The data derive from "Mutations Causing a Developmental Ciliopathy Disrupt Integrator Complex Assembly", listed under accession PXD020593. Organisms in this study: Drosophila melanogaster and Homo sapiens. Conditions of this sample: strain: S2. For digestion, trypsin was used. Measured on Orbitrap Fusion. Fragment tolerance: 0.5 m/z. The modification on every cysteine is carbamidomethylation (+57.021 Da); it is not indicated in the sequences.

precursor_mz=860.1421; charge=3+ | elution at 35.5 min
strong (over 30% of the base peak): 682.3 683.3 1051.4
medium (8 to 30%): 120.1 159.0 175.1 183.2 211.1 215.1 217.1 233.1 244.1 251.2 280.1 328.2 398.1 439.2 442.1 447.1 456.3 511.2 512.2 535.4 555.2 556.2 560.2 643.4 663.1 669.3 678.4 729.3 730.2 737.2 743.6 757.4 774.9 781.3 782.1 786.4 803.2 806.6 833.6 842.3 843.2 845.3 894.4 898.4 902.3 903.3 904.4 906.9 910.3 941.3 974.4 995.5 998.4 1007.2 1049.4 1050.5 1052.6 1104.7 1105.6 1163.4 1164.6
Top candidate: LHFIPSM[+15.9949]VGPFLEVTLVPEPALR
Chance of being right: 99%
Formula: C122H192N28O31S
Precursor mass error: +0.6 ppm
Matched intensity: 35%
From protein: Sponge, isoform E (spg, Q9VAS8)
Protein positions: 1076-1098
Precursor neutral mass: 2577.404 Da
Order taken from the database: L1-H2, P5-M7, V8-G9, P10-L12, E13-V14, P18-E19, P20-L22
Labelled peaks: 120.1: imm F; 175.1: y1; 398.1: b3; 456.3: y4; 511.2: b4; 669.3: y12++ or b12-H2O++; 678.4: b12++; 682.3: y6; 683.3: y6 iso1; 781.3: y7; 842.3: b7; 894.4: y8; 995.5: y9; 998.4: b9; 1164.6: y21++